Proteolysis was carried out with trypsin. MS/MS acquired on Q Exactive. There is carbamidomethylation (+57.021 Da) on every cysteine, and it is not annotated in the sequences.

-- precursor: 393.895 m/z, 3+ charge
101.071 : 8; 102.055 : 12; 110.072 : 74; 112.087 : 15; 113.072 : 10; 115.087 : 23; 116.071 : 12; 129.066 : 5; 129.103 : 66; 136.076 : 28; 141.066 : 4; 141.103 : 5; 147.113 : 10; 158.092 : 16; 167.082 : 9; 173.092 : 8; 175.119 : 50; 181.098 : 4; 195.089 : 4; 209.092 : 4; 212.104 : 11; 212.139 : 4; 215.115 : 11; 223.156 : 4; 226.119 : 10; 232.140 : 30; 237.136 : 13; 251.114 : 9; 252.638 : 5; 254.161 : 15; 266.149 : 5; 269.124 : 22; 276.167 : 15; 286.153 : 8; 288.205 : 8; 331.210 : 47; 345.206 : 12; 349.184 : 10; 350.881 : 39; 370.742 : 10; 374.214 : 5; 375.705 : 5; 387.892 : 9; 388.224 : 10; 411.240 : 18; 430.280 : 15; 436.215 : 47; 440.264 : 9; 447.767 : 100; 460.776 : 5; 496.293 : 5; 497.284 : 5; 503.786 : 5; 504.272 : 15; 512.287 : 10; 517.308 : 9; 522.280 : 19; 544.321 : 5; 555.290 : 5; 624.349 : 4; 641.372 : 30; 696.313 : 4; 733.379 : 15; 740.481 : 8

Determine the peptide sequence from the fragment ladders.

Converting the precursor at m/z 393.895 (3+) to neutral mass gives 1178.663 Da.

Start at 19.018 (water plus a proton) and follow the y series from the C-terminus:
y1 175.119: +156.101 = R
y2 232.140: +57.021 = G
y3 331.210: +99.070 = V
y4 430.280: +99.070 = V
y5 544.321: +114.041 = N
y6 641.372: +97.051 = P
From: last y ion; to: whole peptide (MH+); difference: 538.30 = a gap that this step does not resolve

Combined: <gap 538.30>PNVVGR. These steps give only the mass of each gap.

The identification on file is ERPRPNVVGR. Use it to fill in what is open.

The gap of 538.30 is ERPR, calculated 538.298.
Calculated mass 1178.663 Da; observed 1178.663 Da.

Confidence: 99%
Fragment assignments: y_8^2 447.77; y_1 175.12; y_3 331.21; y_9^3 350.88; y_6 641.37; y_2 232.14; b_2-NH3 269.12; b_4-NH3 522.28; y_1-NH3 158.09; internal RP 254.16; y_4 430.28; b_6-NH3 733.38; immonium R-NH3 112.09; a_1 102.06; y_2-NH3 215.12; internal PN 212.10; precursor-NH3^3 388.22; precursor-H2O^3 387.89; y_9-NH3^2 517.31; b_2 286.15; y_5 544.32; b_6^2 375.71; y_6-NH3 624.35